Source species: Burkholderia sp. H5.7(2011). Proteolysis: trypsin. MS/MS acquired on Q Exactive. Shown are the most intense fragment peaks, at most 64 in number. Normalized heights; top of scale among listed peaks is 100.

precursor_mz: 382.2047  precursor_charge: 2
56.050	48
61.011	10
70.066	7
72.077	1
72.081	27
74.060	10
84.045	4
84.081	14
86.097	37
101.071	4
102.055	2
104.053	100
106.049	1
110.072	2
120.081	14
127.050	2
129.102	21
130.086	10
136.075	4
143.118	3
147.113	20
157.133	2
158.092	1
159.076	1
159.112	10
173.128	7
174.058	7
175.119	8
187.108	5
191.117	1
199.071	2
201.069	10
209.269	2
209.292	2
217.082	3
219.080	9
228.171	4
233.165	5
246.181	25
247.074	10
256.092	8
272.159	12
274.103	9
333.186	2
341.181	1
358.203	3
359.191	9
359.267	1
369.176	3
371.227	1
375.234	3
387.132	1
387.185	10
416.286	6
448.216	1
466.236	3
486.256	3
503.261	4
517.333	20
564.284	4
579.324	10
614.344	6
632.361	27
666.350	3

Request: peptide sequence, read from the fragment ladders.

Neutral precursor mass: 762.395 Da, from m/z 382.2047 at charge 2+.

y ladder (C-terminus first), start = water + proton (19.018):
y1 147.113: +128.095 = K
y2 246.181: +99.068 = V
y3 359.267: +113.086 = L/I
y4 416.286: +57.019 = G
y5 517.333: +101.047 = T
y6 632.361: +115.028 = D
How far from the last y ion to MH+? 131.04 = M

Peptide match MDTGIVK; calc. mass 762.395 Da. These steps cannot tell L from I.

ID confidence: 0.99
Assignments:
72.08: immonium V
74.06: immonium T
84.08: immonium K-17
86.10: immonium L/I
104.05: immonium M
129.10: y1-18
130.09: y1-17
147.11: y1
159.08: TG internal
199.07: DT-18 internal
217.08: DT internal
219.08: a2
228.17: y2-18
246.18: y2
247.07: b2
256.09: DTG-18 internal
272.16: TGI internal
274.10: DTG internal
359.27: y3
371.23: TGIV internal
387.13: b4-18
387.19: DTGI internal
416.29: y4
517.33: y5
614.34: y6-18
632.36: y6